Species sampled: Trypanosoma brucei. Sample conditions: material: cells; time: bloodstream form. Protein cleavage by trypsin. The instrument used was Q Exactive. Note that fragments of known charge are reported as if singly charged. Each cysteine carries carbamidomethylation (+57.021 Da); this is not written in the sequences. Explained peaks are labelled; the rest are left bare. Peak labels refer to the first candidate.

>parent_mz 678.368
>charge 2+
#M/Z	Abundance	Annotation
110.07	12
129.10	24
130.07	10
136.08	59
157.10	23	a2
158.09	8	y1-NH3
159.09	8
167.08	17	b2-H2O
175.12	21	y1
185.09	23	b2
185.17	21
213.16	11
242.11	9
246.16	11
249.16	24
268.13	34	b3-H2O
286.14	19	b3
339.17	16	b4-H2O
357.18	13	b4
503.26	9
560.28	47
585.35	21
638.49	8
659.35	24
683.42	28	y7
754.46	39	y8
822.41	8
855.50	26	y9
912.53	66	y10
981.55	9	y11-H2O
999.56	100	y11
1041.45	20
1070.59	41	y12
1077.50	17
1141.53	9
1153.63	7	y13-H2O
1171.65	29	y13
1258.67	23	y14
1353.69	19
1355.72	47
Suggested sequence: PSTASGTAVPLAAGR
Est. probability: 0.99
Modified residues: none; Formula: C57H98N18O20; Intensity explained: 56%; Protein: Flagellar attachment zone protein 1 conserved domain-containing protein (Tb03.27F10.360, Q57WY4); Residues: 377-391; Residues the ladder does not order: V9-G14